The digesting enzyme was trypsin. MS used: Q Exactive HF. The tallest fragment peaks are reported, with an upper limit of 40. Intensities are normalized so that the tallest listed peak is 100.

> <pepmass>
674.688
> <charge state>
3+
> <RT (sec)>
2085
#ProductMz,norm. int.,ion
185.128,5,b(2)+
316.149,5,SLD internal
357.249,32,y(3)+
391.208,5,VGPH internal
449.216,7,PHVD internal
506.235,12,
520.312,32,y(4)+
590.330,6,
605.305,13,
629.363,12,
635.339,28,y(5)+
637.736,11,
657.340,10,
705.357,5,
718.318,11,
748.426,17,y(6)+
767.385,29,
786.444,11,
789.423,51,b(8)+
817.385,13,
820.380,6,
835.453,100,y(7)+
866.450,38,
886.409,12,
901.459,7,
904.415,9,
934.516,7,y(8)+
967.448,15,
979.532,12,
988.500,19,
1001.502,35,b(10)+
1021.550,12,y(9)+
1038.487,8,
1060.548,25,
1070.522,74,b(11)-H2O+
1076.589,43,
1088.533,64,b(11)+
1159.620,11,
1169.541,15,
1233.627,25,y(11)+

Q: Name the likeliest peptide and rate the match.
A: LAVGPHVDPDSVSLDYPIK (confidence 99%)
Likely interfering peptide: ASNPLVMVQAYR, 2+, precursor 674.85. Ions: y(6)+ (767.385), y(7)+ (866.450), y(8)+ (979.532), y(9)+ (1076.589)